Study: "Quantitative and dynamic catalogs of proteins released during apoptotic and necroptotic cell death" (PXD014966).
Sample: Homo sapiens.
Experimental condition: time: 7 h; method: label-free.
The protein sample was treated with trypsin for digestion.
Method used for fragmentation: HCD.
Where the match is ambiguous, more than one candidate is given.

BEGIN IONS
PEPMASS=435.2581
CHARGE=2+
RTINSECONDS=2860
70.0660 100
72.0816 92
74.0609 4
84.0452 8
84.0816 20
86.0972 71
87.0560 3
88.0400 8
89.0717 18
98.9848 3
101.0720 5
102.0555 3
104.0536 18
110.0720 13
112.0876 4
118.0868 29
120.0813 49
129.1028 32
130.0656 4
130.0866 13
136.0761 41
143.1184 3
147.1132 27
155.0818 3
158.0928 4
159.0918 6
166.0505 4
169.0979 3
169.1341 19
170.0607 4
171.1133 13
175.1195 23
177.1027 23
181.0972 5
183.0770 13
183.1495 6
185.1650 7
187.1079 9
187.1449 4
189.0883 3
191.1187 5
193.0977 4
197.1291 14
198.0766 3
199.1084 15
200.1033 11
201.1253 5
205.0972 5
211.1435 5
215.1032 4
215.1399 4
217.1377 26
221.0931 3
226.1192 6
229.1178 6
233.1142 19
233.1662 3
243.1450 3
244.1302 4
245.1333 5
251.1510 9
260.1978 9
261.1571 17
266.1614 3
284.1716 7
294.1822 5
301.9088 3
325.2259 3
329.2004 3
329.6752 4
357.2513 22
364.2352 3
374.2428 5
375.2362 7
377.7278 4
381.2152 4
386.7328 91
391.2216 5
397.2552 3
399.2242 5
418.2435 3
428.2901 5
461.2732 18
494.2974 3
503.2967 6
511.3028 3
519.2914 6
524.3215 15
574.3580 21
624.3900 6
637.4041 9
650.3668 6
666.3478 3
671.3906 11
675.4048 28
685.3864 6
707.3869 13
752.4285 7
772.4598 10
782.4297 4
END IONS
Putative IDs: not identified
Measured neutral mass: 868.502 Da